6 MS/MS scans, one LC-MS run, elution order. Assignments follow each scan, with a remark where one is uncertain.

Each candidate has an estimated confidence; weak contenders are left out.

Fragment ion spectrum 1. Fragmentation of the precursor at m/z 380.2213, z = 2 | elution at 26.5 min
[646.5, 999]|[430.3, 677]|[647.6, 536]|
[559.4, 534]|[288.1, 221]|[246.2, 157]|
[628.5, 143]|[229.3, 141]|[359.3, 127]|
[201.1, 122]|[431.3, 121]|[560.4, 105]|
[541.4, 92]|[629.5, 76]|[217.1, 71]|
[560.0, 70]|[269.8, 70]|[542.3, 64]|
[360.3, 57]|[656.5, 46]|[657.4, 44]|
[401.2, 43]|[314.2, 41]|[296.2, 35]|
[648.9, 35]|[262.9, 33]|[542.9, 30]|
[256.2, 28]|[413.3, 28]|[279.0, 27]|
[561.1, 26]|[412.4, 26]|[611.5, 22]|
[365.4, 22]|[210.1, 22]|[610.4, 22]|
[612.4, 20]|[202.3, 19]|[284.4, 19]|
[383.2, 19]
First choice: LSEALAR (30%); alternatively LSEAIAR (30%); alternatively ISEAIAR (30%)
Mass alone cannot separate the I and L versions.
Measured neutral mass: 758.428 Da
Peak annotations for the leading candidate:
201.1,b2
229.3,y2-NH3
246.2,y2
359.3,y3
383.2,b4-H2O
401.2,b4
413.3,y4-NH3
430.3,y4
431.3,y4 iso1
541.4,y5-H2O
559.4,y5
628.5,y6-H2O
646.5,y6
647.6,y6 iso1

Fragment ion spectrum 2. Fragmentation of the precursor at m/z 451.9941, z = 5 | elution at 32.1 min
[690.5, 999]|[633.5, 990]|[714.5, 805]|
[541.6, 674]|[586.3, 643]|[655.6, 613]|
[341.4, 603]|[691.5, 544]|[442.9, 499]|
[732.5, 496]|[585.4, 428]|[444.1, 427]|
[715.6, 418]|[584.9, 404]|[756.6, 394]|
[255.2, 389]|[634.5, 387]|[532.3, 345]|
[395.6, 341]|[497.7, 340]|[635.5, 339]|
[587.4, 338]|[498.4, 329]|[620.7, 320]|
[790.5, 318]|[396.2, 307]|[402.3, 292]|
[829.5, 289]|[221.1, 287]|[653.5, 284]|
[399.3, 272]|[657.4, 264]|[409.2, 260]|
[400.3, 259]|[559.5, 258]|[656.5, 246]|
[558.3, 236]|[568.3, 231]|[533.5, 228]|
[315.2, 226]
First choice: no confident match
Measured neutral mass: 2254.934 Da

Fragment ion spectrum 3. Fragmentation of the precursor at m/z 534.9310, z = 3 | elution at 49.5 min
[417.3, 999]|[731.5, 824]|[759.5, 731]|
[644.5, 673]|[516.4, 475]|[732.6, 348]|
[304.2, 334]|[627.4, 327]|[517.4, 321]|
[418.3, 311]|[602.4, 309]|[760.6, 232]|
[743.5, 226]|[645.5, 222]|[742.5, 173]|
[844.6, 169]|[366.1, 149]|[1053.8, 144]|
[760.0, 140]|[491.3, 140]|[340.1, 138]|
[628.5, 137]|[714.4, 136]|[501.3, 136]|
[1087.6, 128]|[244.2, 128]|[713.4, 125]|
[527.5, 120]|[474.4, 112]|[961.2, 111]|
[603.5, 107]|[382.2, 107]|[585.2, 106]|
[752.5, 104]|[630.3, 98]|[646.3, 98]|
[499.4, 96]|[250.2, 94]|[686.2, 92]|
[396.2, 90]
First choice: unknown
Measured neutral mass: 1601.771 Da

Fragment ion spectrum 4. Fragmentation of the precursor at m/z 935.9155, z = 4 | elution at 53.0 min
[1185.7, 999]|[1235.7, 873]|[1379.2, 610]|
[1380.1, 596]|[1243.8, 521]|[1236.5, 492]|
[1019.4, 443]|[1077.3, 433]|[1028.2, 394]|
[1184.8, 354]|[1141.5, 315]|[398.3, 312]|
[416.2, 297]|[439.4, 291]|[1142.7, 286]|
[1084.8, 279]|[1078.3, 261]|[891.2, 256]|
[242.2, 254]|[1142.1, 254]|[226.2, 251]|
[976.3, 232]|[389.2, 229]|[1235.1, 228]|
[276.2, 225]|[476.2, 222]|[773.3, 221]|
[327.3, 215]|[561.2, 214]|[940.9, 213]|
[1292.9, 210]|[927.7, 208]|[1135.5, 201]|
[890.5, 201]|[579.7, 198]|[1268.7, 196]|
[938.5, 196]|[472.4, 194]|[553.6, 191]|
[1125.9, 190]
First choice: unidentified
Measured neutral mass: 3739.633 Da

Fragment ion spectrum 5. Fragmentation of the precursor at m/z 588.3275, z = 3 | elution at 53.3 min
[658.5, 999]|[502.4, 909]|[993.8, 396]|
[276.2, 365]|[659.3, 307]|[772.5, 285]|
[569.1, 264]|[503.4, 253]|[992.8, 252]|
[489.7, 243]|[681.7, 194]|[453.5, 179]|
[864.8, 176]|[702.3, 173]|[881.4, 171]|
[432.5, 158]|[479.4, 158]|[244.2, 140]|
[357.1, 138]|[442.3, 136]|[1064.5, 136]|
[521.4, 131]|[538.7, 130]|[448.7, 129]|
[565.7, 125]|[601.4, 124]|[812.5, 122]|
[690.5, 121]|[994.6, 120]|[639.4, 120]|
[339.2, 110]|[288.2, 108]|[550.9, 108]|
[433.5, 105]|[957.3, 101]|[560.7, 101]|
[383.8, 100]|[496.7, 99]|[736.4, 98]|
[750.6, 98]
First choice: STVLHVLNQIGVPEEK (98%)
PTMs: none
Measured neutral mass: 1761.961 Da
Peak annotations:
276.2,y2
288.2,b3
502.4,y4
503.4,y4 iso1
601.4,y5
658.5,y6
659.3,y6 iso1
750.6,b7
864.8,b8
992.8,b9

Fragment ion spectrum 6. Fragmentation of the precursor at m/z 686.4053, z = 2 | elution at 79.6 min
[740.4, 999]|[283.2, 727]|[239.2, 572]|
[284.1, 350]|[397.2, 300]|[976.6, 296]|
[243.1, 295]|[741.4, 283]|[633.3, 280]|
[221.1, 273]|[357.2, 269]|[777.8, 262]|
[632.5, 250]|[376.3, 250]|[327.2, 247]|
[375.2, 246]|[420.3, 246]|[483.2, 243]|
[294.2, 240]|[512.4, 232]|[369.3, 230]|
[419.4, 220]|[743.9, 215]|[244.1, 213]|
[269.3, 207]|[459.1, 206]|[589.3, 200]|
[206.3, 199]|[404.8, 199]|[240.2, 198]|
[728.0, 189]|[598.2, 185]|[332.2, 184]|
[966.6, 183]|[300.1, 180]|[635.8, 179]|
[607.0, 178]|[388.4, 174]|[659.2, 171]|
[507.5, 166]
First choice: unassigned
Measured neutral mass: 1370.796 Da

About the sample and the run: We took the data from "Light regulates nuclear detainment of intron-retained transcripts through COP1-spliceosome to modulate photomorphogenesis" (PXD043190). Biological source: Arabidopsis thaliana. Immunoprecipitation of tagged DCS proteins, on-bead Lys-C/trypsin digestion, StageTip cleanup; Easy-nLC 1200 with a 35 cm C18 column, 75 min gradient; Orbitrap Eclipse DDA with HCD fragmentation and ion-trap MS2. Digestion was done with trypsin. Fragmentation was done with HCD. The fragment scans are low resolution (about ±0.5 m/z).